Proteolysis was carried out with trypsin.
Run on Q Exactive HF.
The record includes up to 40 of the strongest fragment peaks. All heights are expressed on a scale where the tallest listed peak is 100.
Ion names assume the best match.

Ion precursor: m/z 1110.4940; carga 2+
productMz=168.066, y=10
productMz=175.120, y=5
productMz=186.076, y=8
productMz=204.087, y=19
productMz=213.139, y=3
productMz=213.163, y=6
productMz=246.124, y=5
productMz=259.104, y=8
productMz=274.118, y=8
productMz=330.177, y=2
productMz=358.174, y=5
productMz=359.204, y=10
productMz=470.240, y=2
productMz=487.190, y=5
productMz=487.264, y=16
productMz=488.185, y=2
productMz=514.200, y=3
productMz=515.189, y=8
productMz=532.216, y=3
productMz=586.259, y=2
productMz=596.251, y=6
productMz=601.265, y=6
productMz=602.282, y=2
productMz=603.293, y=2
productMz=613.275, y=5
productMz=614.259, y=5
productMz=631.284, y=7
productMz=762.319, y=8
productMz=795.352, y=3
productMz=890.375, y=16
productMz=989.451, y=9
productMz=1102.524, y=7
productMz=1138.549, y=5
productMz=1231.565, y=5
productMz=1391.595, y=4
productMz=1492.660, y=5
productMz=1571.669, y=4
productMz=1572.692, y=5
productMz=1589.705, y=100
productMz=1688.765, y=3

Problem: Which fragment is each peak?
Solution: 175.120 y(1), 246.124 a(2), 259.104 SGN internal, 274.118 b(2), 358.174 SGNV internal, 359.204 y(3), 470.240 y(4)-NH3, 487.264 y(4), 488.185 PTC[Carbamidomethyl]E internal, 514.200 b(5)-H2O, 515.189 b(5)-NH3, 532.216 b(5), 601.265 PTC[Carbamidomethyl]EL internal, 602.282 y(5), 603.293 a(6), 613.275 b(6)-H2O, 614.259 b(6)-NH3, 631.284 b(6), 762.319 y(6), 795.352 y(13)^2, 890.375 y(7), 989.451 y(8), 1102.524 y(9), 1231.565 b(11), 1391.595 y(11), 1492.660 y(12), 1571.669 y(13)-H2O, 1572.692 y(13)-NH3, 1589.705 y(13), 1688.765 y(14)

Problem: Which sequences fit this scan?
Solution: SWSGNVPTC[Carbamidomethyl]ELVQC[Carbamidomethyl]DQPSR
Match confidence: near certain

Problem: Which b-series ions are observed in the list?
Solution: b2, b5, b6 and b11.

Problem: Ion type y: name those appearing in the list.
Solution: y1, y3, y4, y5, y6, y7, y8, y9, y11, y12, y13 and y14.

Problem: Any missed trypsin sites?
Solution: There are none.